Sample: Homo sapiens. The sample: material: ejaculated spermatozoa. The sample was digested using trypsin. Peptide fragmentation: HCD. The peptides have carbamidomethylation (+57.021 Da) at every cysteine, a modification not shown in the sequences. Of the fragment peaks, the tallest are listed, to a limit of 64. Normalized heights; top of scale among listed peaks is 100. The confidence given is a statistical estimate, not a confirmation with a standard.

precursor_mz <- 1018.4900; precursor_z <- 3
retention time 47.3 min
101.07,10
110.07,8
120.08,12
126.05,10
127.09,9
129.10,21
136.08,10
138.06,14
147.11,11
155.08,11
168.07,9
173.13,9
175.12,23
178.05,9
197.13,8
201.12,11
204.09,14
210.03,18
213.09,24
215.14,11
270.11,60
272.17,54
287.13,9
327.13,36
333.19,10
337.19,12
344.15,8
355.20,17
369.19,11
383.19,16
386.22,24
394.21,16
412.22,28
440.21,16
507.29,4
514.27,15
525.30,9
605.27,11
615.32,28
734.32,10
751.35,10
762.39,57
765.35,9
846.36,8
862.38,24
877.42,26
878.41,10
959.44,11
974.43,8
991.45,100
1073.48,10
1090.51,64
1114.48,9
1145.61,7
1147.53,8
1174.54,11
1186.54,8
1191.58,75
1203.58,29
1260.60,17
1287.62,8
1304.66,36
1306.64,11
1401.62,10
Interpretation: [Carbamyl]-MLNYM[Oxidation]EQEVIGPDGIITVNDFTQNPR [75%] or [Carbamyl]-M[Oxidation]LNYMEQEVIGPDGIITVNDFTQNPR [15%]
The site of the modification is ambiguous.
From protein: Ropporin-1A (ROPN1, Q9HAT0); Position in protein: 183-208; Precursor neutral mass: 3052.448 Da
Identified fragments (best match): y1 175.12; y2 272.17; y3 386.22; y4 514.27; y5 615.32; y6 762.39; y7 877.42; y8 991.45; y10 1191.58; y11 1304.66; y3-NH3 369.19; y8-NH3 974.43; y10-NH3 1174.54; internal-GP-CO 127.09; internal-GP 155.08; internal-TV-CO 173.13; internal-IT-H2O 197.13; internal-TV 201.12; internal-PD 213.09; internal-IT 215.14; internal-GPD 270.11; internal-GPDG 327.13; internal-TQN 344.15; internal-IGPD 383.19; immonium Q 101.07; immonium F 120.08; immonium Y 136.08